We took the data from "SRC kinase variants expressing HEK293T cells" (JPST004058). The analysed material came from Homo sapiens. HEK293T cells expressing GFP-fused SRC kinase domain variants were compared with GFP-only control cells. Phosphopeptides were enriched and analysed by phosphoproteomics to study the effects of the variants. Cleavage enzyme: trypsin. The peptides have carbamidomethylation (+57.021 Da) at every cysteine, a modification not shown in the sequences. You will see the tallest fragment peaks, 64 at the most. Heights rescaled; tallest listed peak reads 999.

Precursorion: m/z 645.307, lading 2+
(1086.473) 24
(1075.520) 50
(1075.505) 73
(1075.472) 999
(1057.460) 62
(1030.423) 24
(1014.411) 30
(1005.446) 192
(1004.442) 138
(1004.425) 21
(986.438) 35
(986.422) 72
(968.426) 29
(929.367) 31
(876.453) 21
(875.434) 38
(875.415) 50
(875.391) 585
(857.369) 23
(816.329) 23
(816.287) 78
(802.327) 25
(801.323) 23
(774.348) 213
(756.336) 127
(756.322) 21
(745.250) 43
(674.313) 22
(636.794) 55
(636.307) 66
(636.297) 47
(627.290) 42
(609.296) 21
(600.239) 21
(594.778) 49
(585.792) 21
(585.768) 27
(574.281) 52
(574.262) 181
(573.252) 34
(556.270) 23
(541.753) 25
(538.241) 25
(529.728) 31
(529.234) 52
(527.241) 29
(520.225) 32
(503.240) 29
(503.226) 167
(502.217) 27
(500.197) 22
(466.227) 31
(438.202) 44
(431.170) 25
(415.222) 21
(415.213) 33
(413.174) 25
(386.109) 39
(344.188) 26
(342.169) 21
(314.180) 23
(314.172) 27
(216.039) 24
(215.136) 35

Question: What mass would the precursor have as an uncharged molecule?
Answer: 1288.599 Da, i.e. (m/z − 1.00728) × 2.

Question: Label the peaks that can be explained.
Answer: 503.226 -> y3, 574.262 -> y4, 774.348 -> y6, 875.391 -> y7, 438.202 -> y7++, 1004.442 -> y8, 1075.472 -> y9, 538.241 -> y9++, 594.778 -> y10++, 215.136 -> b2, 415.222 -> b4, 1030.423 -> b9, 756.336 -> y6-H2O, 857.369 -> y7-H2O, 986.422 -> y8-H2O, 1057.460 -> y9-H2O, 529.234 -> y9-H2O++, 529.728 -> y9-NH3++, 585.768 -> y10-H2O++, 627.290 -> b6-H2O, 636.297 -> precursor-H2O++, 636.794 -> precursor-NH3++, 314.172 -> internal IAE

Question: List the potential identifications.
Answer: TIAETEAAY[Phospho]LK [0.99]

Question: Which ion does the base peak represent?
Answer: The peak at m/z 1075.472 comes from y9, that is, the last 9 residues (AETEAAYLK), charge 1+.

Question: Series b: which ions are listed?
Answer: b2, b4 and b9.

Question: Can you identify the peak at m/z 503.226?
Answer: For m/z 503.226, the assignment is y3: the last 3 residues (YLK), charge 1+.

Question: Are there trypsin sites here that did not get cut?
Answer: No missed cleavages.